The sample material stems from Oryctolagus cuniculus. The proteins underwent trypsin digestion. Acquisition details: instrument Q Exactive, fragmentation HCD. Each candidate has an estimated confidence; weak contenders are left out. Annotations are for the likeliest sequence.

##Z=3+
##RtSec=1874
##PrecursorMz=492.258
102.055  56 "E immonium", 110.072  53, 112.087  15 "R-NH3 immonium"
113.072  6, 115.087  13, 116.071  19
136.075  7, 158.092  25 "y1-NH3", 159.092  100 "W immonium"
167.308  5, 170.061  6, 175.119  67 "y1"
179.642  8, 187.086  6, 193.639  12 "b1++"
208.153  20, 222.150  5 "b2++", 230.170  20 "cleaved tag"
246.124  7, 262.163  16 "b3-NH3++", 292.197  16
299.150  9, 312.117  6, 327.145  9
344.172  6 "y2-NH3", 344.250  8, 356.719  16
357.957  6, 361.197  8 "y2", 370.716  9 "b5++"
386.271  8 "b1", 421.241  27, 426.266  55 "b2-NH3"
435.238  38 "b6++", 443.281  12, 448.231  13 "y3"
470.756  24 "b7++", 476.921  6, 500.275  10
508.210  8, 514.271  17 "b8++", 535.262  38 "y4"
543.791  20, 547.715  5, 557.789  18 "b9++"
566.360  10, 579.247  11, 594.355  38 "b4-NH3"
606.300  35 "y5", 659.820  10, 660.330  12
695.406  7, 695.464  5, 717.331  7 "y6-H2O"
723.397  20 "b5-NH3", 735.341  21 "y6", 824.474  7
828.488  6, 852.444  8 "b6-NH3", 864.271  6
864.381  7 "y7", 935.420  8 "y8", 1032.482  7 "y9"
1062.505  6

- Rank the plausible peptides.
  [TMT6plex]-RGPAEEASSWR (confident)

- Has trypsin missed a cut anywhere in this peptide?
  1 missed: after R1.